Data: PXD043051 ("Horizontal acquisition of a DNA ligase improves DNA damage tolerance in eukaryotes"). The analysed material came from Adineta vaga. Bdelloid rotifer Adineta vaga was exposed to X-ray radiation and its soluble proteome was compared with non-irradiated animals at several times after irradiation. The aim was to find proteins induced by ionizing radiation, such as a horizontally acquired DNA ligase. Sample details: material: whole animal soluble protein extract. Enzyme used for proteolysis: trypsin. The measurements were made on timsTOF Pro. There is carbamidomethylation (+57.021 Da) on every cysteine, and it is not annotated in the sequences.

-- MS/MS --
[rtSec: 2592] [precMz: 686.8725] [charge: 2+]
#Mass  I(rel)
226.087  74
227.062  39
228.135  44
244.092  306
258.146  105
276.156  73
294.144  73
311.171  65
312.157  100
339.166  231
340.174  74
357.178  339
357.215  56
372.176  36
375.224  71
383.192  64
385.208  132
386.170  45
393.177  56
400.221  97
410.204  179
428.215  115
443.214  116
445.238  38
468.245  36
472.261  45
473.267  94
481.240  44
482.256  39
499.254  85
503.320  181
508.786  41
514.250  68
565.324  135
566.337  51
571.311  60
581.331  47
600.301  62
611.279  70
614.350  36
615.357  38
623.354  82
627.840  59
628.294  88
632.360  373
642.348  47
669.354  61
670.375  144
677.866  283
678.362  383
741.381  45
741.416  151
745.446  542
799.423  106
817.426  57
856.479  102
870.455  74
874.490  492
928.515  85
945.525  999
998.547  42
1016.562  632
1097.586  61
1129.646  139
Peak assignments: 276.156 y2, 375.224 y3, 503.320 y4, 632.360 y5, 745.446 y6, 874.490 y7, 945.525 y8, 473.267 y8++, 1016.562 y9, 508.786 y9++, 1129.646 y10, 565.324 y10++, 244.092 b2, 357.178 b3, 428.215 b4, 499.254 b5, 628.294 b6, 741.381 b7, 1097.586 b10, 258.146 y2-H2O, 357.215 y3-H2O, 614.350 y5-H2O, 856.479 y7-H2O, 998.547 y9-H2O, 339.166 b3-H2O, 410.204 b4-H2O, 481.240 b5-H2O, 400.221 a4, 600.301 a6, 677.866 precursor-H2O++, 678.362 precursor-NH3++, 228.135 internal NL, 372.176 internal EIE, 385.208 internal LAAE, 443.214 internal AEIE
Best match: ENLAAEIEKVEK
Estimated probability: 0.99
Precursor mass error: +4.3 ppm
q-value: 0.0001
Neutral mass: 1371.730 Da